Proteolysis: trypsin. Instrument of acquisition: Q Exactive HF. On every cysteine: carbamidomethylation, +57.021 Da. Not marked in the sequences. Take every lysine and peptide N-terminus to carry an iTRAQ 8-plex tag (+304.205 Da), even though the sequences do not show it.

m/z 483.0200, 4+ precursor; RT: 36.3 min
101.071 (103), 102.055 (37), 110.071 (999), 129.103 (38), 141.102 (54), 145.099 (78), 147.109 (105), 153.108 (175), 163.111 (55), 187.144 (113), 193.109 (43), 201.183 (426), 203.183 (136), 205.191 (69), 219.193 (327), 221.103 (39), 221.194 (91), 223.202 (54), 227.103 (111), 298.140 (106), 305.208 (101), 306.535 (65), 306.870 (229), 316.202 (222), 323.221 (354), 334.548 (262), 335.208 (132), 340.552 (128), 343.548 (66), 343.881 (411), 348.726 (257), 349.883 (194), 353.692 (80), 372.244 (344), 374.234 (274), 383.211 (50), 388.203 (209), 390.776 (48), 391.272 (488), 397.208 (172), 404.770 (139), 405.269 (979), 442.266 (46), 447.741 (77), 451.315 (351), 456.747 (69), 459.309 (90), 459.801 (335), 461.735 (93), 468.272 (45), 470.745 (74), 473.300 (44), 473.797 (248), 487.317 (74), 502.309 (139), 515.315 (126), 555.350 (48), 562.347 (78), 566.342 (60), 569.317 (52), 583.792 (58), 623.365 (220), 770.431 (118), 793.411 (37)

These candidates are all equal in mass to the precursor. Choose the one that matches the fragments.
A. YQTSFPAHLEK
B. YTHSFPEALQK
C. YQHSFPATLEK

Selected: B, YTHSFPEALQK.

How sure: 99%
Labelled peaks: 110.07 -> immonium H, 451.32 -> y1, 388.20 -> b4-H2O++, 397.21 -> b4++, 298.14 -> int(PEA), 101.07 -> immonium Q, 305.21 -> whole tag, 461.74 -> b5-H2O++, 353.69 -> b3++, 562.35 -> y2-NH3, 470.75 -> b5++, 583.79 -> b7++, 569.32 -> b2, 468.27 -> b1, 793.41 -> b4, 102.06 -> immonium E